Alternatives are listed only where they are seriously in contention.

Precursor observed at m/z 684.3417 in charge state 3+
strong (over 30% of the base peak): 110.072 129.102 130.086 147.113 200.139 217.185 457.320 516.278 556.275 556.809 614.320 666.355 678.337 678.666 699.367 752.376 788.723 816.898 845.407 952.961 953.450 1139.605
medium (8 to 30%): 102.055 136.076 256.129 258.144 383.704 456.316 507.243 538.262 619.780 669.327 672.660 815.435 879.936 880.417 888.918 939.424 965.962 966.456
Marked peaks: 102.055 = immonium E | 129.102 = y_1-H2O | 130.086 = y_1-NH3 | 147.113 = y_1 | 258.144 = y_2-NH3 | 556.809 = b_9(2+) | 614.320 = b_10(2+) | 678.337 = precursor-H2O(3+) | 678.666 = precursor-NH3(3+) | 752.376 = b_12(2+) | 816.898 = b_13(2+) | 845.407 = b_14(2+) | 880.417 = b_15-NH3(2+) | 888.918 = b_15(2+) | 952.961 = b_16(2+)
Putative peptide: VRTRLEELDDFEEGSQK
Confidence in the match: probable
Modified residues: none
Molecular formula: C86H139N25O33
Monoisotopic mass: 2049.9967 Da
Error: +3.2 ppm
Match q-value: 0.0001
From protein: VPS35 endosomal protein-sorting factor-like (Vps35l, Q8BWQ6)
Location: 158-174
Residues the ladder does not order: V1-D9, F11-E12

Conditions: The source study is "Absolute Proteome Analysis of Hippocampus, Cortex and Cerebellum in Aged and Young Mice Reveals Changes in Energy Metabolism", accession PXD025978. The biological source of the sample is Mus musculus. Recorded for this sample: strain: C57BL/10J; extract: SDS lysate, MED FASP LysC and trypsin digest. The digestion used trypsin. The measurements used Q Exactive HF as the mass spectrometer and HCD for fragmentation.